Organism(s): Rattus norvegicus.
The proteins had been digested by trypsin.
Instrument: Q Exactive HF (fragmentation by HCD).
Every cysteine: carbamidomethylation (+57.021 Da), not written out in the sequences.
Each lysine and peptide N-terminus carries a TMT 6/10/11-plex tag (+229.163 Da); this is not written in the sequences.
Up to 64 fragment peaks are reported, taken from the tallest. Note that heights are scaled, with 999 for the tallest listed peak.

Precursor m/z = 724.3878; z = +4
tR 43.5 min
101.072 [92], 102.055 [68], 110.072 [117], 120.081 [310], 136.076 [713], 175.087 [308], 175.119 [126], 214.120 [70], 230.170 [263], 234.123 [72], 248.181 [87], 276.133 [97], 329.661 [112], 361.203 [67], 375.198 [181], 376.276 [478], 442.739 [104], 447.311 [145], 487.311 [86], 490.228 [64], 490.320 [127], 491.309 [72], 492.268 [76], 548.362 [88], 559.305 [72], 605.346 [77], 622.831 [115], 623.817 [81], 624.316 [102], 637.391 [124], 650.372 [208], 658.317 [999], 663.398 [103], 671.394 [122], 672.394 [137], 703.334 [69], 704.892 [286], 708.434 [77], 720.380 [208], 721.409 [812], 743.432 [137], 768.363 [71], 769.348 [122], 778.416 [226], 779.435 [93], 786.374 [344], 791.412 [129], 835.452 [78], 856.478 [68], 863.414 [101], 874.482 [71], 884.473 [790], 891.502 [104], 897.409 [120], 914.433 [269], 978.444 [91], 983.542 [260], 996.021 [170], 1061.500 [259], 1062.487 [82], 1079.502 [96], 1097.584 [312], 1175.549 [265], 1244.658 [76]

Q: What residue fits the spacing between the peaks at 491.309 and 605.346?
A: For a gap of 114.037, the match is asparagine (N), with residue mass 114.043.

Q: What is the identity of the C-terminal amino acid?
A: Lysine, written K.

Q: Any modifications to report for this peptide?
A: No modifications to list.

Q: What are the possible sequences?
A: LYVDDSEKPLEENLADNDK (99%)

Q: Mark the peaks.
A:
ion	m/z
E immonium	102.055
Y immonium	136.076
cleaved tag	230.170
y1	376.276
y2	491.309
y3	605.346
b8++	704.892
y4	720.380
y5	791.412
b5	835.452
b11++	874.482
b13++	996.021

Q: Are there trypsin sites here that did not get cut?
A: No site was missed.

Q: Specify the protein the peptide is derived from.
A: E3 SUMO-protein ligase RanBP2 (Ranbp2, A0A8I5YC36), residues 2586 to 2604; it is shared, with other genes numbering 1.

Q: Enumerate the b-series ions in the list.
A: b5, b8, b11 and b13.

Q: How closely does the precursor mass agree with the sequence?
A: The computed m/z is 724.3864; the error is therefore +1.9 ppm.